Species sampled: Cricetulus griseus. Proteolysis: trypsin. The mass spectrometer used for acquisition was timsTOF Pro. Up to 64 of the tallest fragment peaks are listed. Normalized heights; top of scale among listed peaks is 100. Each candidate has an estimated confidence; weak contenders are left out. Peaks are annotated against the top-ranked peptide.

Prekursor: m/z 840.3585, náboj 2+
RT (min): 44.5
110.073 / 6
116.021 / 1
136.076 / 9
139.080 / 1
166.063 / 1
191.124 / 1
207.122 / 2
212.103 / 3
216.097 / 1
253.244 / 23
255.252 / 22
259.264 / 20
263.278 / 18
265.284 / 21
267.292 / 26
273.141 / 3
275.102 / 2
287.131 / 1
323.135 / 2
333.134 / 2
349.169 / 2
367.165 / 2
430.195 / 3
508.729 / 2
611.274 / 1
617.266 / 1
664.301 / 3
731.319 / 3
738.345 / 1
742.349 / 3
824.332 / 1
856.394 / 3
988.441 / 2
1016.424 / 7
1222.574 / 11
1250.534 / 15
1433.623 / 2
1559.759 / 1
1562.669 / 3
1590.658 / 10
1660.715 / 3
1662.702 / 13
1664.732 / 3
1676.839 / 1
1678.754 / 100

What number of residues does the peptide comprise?
11 residues long.

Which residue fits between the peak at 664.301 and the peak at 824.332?
Observed 160.031, residue mass 160.031, matched to cysteine (C) with carbamidomethylation.

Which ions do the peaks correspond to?
430.195: y4
664.301: y6
824.332: y7
742.349: b3
856.394: b4
1016.424: b5
1250.534: b7
731.319: b9^2
1590.658: b10
617.266: b7-17^2
1562.669: a10
110.073: imm. H
136.076: imm. Y

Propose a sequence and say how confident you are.
[TMTpro]-C[Carbamidomethyl]NYNC[Carbamidomethyl]PHPNEA
Est. probability: 0.99

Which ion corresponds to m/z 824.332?
The signal at m/z 824.332 is annotated y7: the last 7 residues (CPHPNEA), charge 1+.

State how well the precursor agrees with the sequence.
theoretical_mz=840.3649; error=-7.6 ppm.

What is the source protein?
CCN family member 1 (A0A8C2MGV3), residues 483 to 493 (not unique: other genes encoding it, 2).

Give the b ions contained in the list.
b3, b4, b5, b7, b9 and b10.